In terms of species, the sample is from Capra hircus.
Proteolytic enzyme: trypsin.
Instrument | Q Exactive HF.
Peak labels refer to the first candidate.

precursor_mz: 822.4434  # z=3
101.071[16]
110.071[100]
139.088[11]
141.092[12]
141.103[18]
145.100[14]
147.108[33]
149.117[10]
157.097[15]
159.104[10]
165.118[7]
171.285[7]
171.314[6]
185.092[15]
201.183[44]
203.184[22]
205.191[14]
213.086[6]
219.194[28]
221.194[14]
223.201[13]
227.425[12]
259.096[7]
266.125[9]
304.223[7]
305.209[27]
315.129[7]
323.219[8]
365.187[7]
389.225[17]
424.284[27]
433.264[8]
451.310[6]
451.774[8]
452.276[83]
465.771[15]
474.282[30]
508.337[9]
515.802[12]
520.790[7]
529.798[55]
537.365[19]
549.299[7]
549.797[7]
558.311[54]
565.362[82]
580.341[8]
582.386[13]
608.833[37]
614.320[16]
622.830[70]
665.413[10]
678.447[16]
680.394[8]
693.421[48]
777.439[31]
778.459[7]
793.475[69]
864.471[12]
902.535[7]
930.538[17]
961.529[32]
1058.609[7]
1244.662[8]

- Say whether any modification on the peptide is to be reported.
  Yes, record an iTRAQ 8-plex tag on the N-terminus, carbamidomethylation on D14 and an iTRAQ 8-plex tag on K16.

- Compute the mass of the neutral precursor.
  Mass (neutral) 2464.308 Da, computed as (m/z − 1.00728) × 3.

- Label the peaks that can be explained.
  451.310 [y1]; 508.337 [y2]; 680.394 [y3]; 777.439 [y4]; 389.225 [y4++]; 864.471 [y5]; 961.529 [y6]; 452.276 [b1]; 565.362 [b2]; 678.447 [b3]; 793.475 [b4]; 930.538 [b5]; 465.771 [b5++]; 1058.609 [b6]; 529.798 [b6++]; 558.311 [b7++]; 1244.662 [b8]; 622.830 [b8++]; 520.790 [b6-H2O++]; 549.299 [b7-H2O++]; 549.797 [b7-NH3++]; 614.320 [b8-NH3++]; 424.284 [a1]; 537.365 [a2]; 902.535 [a5]; 157.097 [int PS-CO]; 185.092 [int PS]; 266.125 [int HQ]; 315.129 [int QGE]; 101.071 [Imm-Q]; 110.071 [Imm-H]; 305.209 [intact tag]

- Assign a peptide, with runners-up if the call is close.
  (itraq8)-FLLDHQGELFPSPD(cam)GK(itraq8) (fairly high, 90%)

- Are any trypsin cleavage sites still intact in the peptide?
  Count: 0.

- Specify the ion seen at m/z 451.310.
  The annotation at m/z 451.310 is y1, which stands for the last residue (K), charge 1+.